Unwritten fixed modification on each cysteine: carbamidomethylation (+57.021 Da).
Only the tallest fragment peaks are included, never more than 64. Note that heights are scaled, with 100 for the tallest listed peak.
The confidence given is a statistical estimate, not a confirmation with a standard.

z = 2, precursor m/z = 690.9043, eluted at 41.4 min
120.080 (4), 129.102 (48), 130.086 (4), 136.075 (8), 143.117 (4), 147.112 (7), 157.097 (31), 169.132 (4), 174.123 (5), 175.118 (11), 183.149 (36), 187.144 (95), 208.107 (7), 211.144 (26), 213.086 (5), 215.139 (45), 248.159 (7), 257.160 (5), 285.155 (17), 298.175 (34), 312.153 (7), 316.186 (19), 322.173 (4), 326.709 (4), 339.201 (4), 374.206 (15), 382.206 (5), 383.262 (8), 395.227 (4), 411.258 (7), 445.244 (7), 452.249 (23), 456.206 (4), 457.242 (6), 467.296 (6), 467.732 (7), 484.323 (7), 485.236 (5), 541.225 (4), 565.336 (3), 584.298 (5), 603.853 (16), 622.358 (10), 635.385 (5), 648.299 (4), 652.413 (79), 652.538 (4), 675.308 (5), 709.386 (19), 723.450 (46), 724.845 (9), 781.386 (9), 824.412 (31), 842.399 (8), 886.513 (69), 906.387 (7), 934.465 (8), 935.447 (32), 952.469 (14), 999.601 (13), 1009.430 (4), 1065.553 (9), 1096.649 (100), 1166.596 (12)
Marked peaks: a2 at 129.102, Y immonium at 136.075, b2 at 157.097, y1 at 175.118, int(PI-CO) at 183.149, int(PI) at 211.144, a3 at 257.160, b3 at 285.155, y6^2+ at 326.709, int(QPI) at 339.201, int(PIY) at 374.206, b4 at 382.206, int(PIYA) at 445.244, y4-NH3 at 467.296, y4 at 484.323, y6-NH3 at 635.385, y6 at 652.413, y7 at 723.450, y8 at 886.513, y9 at 999.601, y10 at 1096.649
Assignment: GVQPIYAPAPIVR (99%)
Modifications: none
Monoisotopic mass: 1379.7925 Da
Share of listed intensity explained: 51%
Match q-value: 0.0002
Stretches of unproven order: G1-V2, P8-A9, P10-V12

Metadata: Proteolysis was carried out with trypsin. For these measurements the instrument was Q Exactive and fragmentation was done by HCD.